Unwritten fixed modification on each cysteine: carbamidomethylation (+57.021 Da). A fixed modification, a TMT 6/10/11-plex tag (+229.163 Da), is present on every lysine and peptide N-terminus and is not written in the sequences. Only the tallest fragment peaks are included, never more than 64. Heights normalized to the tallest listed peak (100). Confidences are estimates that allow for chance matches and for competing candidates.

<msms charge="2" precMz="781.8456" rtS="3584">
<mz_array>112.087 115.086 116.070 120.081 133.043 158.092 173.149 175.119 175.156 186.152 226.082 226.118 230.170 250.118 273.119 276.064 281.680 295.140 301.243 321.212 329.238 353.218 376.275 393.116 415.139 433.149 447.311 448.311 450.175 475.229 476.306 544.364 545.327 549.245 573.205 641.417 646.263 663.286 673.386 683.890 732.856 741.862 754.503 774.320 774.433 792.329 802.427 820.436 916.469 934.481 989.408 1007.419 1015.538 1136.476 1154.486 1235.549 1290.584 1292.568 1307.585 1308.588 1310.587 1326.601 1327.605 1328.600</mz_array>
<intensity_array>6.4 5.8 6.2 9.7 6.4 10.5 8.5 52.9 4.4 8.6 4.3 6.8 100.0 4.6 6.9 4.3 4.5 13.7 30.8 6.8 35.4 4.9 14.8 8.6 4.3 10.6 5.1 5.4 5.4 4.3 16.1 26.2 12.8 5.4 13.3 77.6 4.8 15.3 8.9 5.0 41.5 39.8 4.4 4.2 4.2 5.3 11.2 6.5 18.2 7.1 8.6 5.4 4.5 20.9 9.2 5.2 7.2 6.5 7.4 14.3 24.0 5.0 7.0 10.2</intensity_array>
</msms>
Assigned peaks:
mz,ion
230.170,intact tag
175.119,y1
732.856,precursor-H3PO4²⁺
329.238,b1
301.243,a1
1136.476,y9-H3PO4
916.469,b6-H3PO4
476.306,b2
663.286,y5
545.327,b3-H3PO4
802.427,b5-H3PO4
433.149,y3-NH3
158.092,y1-NH3
120.081,imm. F
673.386,b4-H3PO4
989.408,y8-H3PO4
1290.584,b9-H3PO4
273.119,y2-NH3
112.087,imm. R-NH3
133.043,imm. C(cam)
549.245,y4
448.311,a2
450.175,y3
792.329,y6
646.263,y5-NH3
1015.538,b7-H3PO4
276.064,internal-CD
774.320,y6-H2O
Peptide call: VFS[Phospho]QENVCDR
Probability correct: 99%
Mods: phosphorylation on S3; Molecular formula: C59[13C]4H101N17[15N]O24PS; Calculated mass: 1561.6799 Da; Precursor mass error: -2.1 ppm; Intensity explained: 54%; Cleavages seen: 7 of 9; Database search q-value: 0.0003; Species: Homo sapiens; Observed mass: 1561.677 Da; Residues the ladder does not order: S3-Q4, C8-D9

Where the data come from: The specimen is from Homo sapiens. Recorded for this sample: strain: HuCCT1; material: biliary tract cancer cells; extract: IMAC phosphopeptide enrichment. Digestion of the proteins employed trypsin. Tandem mass spectra were obtained on Q Exactive.